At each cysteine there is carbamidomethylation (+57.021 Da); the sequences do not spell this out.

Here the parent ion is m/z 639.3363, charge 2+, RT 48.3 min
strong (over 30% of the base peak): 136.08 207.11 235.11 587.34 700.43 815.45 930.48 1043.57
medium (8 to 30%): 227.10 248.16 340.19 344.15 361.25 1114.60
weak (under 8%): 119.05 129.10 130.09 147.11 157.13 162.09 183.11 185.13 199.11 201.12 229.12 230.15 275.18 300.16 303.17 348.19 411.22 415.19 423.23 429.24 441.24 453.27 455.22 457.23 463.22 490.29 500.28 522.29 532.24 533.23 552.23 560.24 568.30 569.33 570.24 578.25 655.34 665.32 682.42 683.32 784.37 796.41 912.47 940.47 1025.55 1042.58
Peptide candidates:
1. YALDN(+0.98)LPELTK (confidence 99%)
Modified residues: deamidation on N5; Precursor mass error: +2.3 ppm; Share of listed intensity explained: 94%; Cleavages seen: 10 of 10; Protein: Leucine-rich repeat neuronal protein 1 (LRRN1, Q6UXK5); Position in protein: 306-316; Neutral mass: 1276.658 Da; Order not fixed by the main ion series: none
Marked peaks: a2 (207.11); imm. Y (136.08); b2 (235.11); y5 (587.34); y9 (1043.57); y8 (930.48); y7 (815.45); y6 (700.43); y10 (1114.60); internal LDN(+0.98) (344.15); y3 (361.25); internal LPE (340.19); internal PE (227.10); y2 (248.16); internal LD (229.12); internal AL-CO (157.13); internal PELT (441.24); y5-H2O (569.33); internal LD-CO (201.12); b4 (463.22); b3 (348.19); b5 (578.25); internal AL (185.13); y9++ (522.29); y1 (147.11); internal ALDN(+0.98) (415.19); y1-H2O (129.10); b5-H2O (560.24); internal ALD (300.16); y8-NH3++ (457.23); y4 (490.29); y8-H2O (912.47); y9-H2O (1025.55); y6-H2O (682.42); internal PE-CO (199.11); internal N(+0.98)LPE (455.22); y1-NH3 (130.09); y2-H2O (230.15); internal LPEL (453.27)

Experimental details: The analysed material came from Homo sapiens. The digestion used trypsin. Fragmentation by HCD.